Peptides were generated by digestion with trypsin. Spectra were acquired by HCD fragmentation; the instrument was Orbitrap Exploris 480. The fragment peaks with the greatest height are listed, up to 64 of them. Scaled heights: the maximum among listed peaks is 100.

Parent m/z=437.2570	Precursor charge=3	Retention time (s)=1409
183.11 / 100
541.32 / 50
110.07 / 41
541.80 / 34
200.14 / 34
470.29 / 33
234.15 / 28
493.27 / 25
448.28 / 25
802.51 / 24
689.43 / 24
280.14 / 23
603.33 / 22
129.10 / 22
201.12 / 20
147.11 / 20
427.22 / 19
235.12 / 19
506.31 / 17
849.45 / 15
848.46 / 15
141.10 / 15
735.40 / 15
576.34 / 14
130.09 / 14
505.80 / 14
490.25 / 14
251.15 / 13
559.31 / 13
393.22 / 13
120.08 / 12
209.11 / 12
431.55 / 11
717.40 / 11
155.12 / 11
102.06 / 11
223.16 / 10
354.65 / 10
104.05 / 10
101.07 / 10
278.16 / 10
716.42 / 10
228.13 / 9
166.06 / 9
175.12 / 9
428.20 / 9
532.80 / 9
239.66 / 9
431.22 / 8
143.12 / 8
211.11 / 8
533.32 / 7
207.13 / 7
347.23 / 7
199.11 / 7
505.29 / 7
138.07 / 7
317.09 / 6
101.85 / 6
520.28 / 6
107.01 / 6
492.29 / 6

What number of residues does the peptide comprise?
12 amino acid residues.

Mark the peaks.
147.11: y1 +K | 234.15: y2 +S | 347.23: y3 +L | 448.28: y4 +T | 576.34: y5 +Q | 689.43: y6 +I | 802.51: y7 +L | 470.29: y8++ +H | 505.80: y9++ +A | 541.32: y10++ +A | 129.10: y1-H2O | 130.09: y1-NH3 | 559.31: y5-NH3 | 532.80: y10-NH3++ | 211.11: b2-H2O | 490.25: b5-H2O | 603.33: b6-H2O | 716.42: b7-H2O | 102.06: a1 | 201.12: a2 | 280.14: int. AAH | 101.07: immonium Q | 110.07: immonium H | 506.31: y9++ 13C

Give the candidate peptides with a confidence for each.
EVAAHLIQTLSK
Certainty: 0.99

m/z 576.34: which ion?
The ion y5 accounts for m/z 576.34: the last 5 residues (QTLSK), charge 1+.

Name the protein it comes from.
Sigma-54-dependent Fis family transcriptional regulator (C3Y92_00605, A0A4P6HFU7, Solidesulfovibrio carbinolicus), residues 179 to 190.

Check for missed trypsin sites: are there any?
No.